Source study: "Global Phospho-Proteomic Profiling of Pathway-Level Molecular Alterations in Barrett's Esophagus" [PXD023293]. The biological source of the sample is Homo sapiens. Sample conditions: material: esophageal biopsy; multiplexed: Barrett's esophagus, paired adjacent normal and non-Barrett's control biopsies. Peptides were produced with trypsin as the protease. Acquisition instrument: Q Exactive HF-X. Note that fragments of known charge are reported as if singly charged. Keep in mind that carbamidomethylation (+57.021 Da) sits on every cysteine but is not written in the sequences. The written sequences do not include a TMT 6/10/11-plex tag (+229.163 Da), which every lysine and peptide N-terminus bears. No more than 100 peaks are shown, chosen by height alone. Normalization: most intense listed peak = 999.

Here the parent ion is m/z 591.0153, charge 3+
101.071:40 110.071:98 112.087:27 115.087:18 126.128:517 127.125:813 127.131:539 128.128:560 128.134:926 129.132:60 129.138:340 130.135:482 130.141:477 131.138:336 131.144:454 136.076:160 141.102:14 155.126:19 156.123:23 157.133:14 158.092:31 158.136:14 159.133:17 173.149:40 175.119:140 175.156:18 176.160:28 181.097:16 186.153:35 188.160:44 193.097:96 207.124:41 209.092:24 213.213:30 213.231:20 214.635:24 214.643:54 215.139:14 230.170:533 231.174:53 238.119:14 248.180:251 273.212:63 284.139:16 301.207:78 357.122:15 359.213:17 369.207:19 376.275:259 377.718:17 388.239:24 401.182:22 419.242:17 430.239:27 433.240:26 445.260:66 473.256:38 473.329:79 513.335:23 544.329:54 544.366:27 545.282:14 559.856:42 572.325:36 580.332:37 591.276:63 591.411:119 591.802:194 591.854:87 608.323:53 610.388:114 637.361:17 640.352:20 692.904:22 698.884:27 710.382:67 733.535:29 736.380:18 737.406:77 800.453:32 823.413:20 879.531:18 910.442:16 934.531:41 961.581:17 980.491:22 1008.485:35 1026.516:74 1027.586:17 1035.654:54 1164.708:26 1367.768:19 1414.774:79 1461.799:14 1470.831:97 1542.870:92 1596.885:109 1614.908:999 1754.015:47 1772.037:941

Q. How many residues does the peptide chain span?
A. Its length is 10 residues.

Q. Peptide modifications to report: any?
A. No modifications to list.

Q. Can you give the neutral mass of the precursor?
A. M = (m/z − 1.00728) × 3 = 1770.024 Da.

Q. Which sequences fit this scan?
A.
1. ASGYQSSQKK - 99%

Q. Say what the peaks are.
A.
  101.071 imm(Q)
  126.128 reporter ion
  127.125 reporter ion
  127.131 reporter ion
  128.128 reporter ion
  128.134 reporter ion
  129.132 reporter ion
  129.138 reporter ion
  130.135 reporter ion
  130.141 reporter ion
  131.138 reporter ion
  131.144 reporter ion
  136.076 imm(Y)
  230.170 intact tag
  231.174 intact tag M+1
  273.212 a1
  301.207 b1
  376.275 y1
  388.239 b2
  445.260 b3
  580.332 a4
  608.323 b4
  733.535 y2
  736.380 b5
  823.413 b6
  910.442 b7
  1035.654 y5
  1470.831 y9

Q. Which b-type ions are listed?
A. b1, b2, b3, b4, b5, b6 and b7.

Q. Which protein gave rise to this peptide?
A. Hepatoma-derived growth factor (HDGF, P51858), residues 97 to 106.